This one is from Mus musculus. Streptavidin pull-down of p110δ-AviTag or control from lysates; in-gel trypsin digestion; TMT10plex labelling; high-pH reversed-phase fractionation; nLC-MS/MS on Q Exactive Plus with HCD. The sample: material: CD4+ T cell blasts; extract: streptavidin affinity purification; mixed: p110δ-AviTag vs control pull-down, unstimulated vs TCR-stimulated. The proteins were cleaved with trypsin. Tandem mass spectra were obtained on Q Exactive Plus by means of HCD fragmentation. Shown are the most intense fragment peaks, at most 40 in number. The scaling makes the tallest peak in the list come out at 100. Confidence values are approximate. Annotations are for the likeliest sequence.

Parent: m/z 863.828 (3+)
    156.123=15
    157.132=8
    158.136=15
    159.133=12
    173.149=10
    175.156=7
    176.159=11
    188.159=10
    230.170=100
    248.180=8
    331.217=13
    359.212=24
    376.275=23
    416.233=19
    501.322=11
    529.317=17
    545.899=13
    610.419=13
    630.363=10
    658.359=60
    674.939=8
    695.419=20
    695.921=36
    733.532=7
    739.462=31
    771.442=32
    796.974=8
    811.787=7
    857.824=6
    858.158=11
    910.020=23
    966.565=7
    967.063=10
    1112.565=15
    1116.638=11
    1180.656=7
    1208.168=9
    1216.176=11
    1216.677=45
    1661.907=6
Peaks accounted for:
376.28 → y1
733.53 → y2
545.90 → y3^2+
610.42 → y4^2+
674.94 → y5^2+
739.46 → y6^2+
796.97 → y7^2+
910.02 → y9^2+
966.57 → y10^2+
359.21 → b1
416.23 → b2
529.32 → b3
658.36 → b4
771.44 → b5
1112.57 → b8
331.22 → a1
501.32 → a3
630.36 → a4
857.82 → p-H2O^3+
858.16 → p-NH3^3+
230.17 → intact tag
967.06 → y10^2+ 13C
Candidate sequences:
1. [TMT6plex]-EGLELPEDEEEK[TMT6plex]K[TMT6plex]K[TMT6plex] (0.99)
Modified residues: a TMT 6/10/11-plex tag on the N-terminus, a TMT 6/10/11-plex tag on K12, a TMT 6/10/11-plex tag on K13 and a TMT 6/10/11-plex tag on K14 | Chemical formula: C103[13C]16H197N21[15N]4O37 | Calculated mass: 2588.4720 Da | Explained intensity: 65% | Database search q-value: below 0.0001 | Precursor neutral mass: 2588.462 Da | Residues the ladder does not order: P6-E7